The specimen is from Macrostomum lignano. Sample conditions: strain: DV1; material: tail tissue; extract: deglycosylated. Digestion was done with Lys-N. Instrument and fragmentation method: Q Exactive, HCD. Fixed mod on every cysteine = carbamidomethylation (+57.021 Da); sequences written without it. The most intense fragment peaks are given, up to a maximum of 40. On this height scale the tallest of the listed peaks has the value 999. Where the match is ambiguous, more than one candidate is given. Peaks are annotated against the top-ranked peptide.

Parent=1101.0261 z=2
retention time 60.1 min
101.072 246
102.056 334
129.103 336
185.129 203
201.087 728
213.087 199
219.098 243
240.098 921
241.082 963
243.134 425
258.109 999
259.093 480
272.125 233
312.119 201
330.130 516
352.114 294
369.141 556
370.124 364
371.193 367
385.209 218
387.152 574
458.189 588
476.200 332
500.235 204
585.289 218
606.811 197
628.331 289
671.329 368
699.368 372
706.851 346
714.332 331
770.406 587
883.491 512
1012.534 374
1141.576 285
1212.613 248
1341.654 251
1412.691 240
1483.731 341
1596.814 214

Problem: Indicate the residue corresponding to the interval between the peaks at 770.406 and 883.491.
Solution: For a gap of 113.085, the match is leucine or isoleucine (L/I), with residue mass 113.084.

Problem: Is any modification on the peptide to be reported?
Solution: Modifications to report: none.

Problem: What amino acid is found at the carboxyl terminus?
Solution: A (alanine).

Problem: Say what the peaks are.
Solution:
219.098 y_2
476.200 y_4
628.331 b_5
699.368 b_6
770.406 b_7
883.491 b_8
1012.534 b_9
1141.576 b_10
1212.613 b_11
606.811 b_11++
1341.654 b_12
671.329 b_12++
1412.691 b_13
706.851 b_13++
1483.731 b_14
1596.814 b_15
201.087 y_2-H2O
330.130 y_3-H2O
458.189 y_4-H2O
185.129 int AL
240.098 int EQ-H2O
241.082 int EE-H2O
243.134 int EL
258.109 int EQ
259.093 int EE
272.125 int AEA
369.141 int EQE-H2O
371.193 int ELQ
385.209 int AALE
387.152 int EQE
500.235 int EELQ
101.072 Imm-Q
102.056 Imm-E

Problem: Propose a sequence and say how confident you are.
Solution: KEELQAALEEAEAALEQEEA, near certain